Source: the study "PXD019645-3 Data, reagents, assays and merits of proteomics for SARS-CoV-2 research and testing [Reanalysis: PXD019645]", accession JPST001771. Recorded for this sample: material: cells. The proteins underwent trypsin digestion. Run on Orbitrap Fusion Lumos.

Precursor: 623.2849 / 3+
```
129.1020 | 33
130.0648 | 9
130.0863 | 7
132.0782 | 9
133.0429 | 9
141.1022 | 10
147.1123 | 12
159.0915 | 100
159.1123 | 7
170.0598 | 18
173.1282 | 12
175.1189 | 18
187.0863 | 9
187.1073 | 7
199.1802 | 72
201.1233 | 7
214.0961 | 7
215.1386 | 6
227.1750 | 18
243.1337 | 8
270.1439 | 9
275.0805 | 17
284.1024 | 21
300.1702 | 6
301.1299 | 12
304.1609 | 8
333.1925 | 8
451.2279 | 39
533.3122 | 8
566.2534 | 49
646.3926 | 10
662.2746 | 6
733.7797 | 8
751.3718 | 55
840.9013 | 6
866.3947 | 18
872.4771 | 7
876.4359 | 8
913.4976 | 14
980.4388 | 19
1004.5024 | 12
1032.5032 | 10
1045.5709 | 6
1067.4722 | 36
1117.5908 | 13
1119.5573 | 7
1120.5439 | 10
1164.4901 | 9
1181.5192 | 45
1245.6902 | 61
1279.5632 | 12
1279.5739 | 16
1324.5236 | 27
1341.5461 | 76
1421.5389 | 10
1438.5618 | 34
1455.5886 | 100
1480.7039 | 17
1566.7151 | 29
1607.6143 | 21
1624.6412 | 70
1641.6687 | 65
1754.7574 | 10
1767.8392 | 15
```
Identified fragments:
* 159.0915 = imm(W)
* 1455.5886 = y12
* 1341.5461 = y11
* 199.1802 = a2
* 1624.6412 = y13-NH3
* 1641.6687 = y13
* 751.3718 = y6
* 566.2534 = y4
* 1181.5192 = y10
* 451.2279 = y3
* 1067.4722 = y9
* 1438.5618 = y12-NH3
* 1324.5236 = y11-NH3
* 980.4388 = y8
* 175.1189 = y1
* 866.3947 = y7
* 227.1750 = b2
* 275.0805 = NC(cam) internal
* 301.1299 = WN internal
* 1754.7574 = y14
* 1164.4901 = y10-NH3
* 133.0429 = imm(C(cam))
* 304.1609 = y2
* 300.1702 = LW internal
* 662.2746 = y11-H2O^2
Candidate peptides:
1) LLWNC(cam)NSNDGKDFER - very high, 99%
Formula: C79H118N24O27S; Precursor error: +0.5 ppm; Share of listed intensity explained: 65%; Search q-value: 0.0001